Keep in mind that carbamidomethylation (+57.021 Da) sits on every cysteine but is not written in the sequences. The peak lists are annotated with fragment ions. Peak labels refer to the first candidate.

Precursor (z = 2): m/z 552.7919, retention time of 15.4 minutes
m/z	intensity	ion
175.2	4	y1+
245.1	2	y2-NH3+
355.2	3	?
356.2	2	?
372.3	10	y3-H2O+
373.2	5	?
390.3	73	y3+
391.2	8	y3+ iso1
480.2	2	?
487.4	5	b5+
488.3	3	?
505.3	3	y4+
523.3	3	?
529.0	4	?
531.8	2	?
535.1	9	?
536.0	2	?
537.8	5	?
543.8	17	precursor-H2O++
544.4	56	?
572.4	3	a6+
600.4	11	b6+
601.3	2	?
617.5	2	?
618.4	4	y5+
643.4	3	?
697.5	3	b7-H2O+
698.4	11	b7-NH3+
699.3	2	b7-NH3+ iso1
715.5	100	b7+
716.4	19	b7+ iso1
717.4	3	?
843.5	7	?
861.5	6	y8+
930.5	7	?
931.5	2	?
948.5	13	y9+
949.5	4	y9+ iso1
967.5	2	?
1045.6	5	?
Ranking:
#1 RSGSVIDQSR [0.99]
Molecular formula: C43H77N17O17
Calculated monoisotopic mass: 1103.5683 Da
Error: +0.8 ppm
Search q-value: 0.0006
From protein: Uromodulin (UMOD, P07911)
Neutral mass: 1103.569 Da
Order taken from the database: G3-V5, Q8-S9

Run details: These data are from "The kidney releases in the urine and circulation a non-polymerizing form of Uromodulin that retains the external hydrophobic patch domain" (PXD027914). Sample from Homo sapiens. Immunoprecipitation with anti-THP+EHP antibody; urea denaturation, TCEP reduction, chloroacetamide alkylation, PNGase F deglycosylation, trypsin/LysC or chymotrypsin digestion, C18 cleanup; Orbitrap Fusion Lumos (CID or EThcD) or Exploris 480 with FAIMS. Recorded for this sample: method: Orbitrap Fusion Lumos, trypsin digest, CID. Proteins were digested with trypsin. Fragmentation type: CID. The fragment scans are low resolution (about ±0.5 m/z).